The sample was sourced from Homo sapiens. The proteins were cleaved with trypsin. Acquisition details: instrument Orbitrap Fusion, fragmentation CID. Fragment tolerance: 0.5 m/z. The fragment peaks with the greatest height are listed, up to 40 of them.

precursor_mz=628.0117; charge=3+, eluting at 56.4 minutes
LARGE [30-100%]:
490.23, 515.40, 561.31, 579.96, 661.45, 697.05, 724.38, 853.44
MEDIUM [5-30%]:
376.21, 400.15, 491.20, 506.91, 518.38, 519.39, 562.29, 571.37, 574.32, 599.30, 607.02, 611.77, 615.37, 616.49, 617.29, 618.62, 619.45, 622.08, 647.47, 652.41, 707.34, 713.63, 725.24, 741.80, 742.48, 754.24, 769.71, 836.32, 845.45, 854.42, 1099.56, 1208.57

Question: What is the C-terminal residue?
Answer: K, that is, lysine.

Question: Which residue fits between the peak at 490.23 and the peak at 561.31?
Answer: The observed gap, 71.08, agrees with the residue mass of alanine (A), 71.04.

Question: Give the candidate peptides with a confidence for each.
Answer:
- VTAQGPGLEPSGNIANK[TMT6plex] (prob. 99%)

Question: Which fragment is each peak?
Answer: 376.21 (y1), 400.15 (b4), 490.23 (y2), 491.20 (y2 iso1), 515.40 (y8^2), 519.39 (b11^2), 561.31 (y3), 562.29 (y3 iso1), 579.96 (y9^2), 622.08 (precursor-H2O^3), 652.41 (b14-H2O^2), 661.45 (b14^2), 697.05 (b15^2), 707.34 (b8-NH3), 713.63 (y12^2), 724.38 (b8), 725.24 (b8 iso1), 741.80 (y13^2), 754.24 (b16^2), 836.32 (b9-NH3), 845.45 (y6), 853.44 (b9), 854.42 (b9 iso1), 1208.57 (b13)

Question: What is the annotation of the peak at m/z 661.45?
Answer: The peak at m/z 661.45 belongs to b14^2, i.e. the first 14 residues (VTAQGPGLEPSGNI), charge 2+.

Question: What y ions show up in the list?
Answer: y1, y2, y3, y6, y8, y9, y12 and y13.